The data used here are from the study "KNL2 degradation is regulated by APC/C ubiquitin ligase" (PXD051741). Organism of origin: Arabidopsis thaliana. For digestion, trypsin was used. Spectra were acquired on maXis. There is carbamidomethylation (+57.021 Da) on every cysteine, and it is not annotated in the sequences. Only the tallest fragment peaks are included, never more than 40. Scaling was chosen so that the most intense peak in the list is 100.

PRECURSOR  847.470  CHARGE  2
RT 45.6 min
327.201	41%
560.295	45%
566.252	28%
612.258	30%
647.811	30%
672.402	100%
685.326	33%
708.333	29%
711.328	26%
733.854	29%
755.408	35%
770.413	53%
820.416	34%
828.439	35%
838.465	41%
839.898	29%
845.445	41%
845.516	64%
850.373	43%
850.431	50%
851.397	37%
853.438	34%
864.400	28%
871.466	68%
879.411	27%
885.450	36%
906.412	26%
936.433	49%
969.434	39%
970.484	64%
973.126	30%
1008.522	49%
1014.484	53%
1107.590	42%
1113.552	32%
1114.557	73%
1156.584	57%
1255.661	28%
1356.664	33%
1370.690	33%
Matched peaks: y7 at 770.413; y8 at 871.466; y9 at 1008.522; y10 at 1107.590; y14²⁺ at 755.408; b4 at 327.201; y8-H2O at 853.438; prec-H2O²⁺ at 838.465
Proposed sequence: ALAALFVHTPAGELQR
Assignment confidence: 90%
Could also be: none found
Mods: none
Elemental formula: C77H124N22O21
Theoretical neutral mass: 1692.9311 Da
Share of listed intensity explained: 22%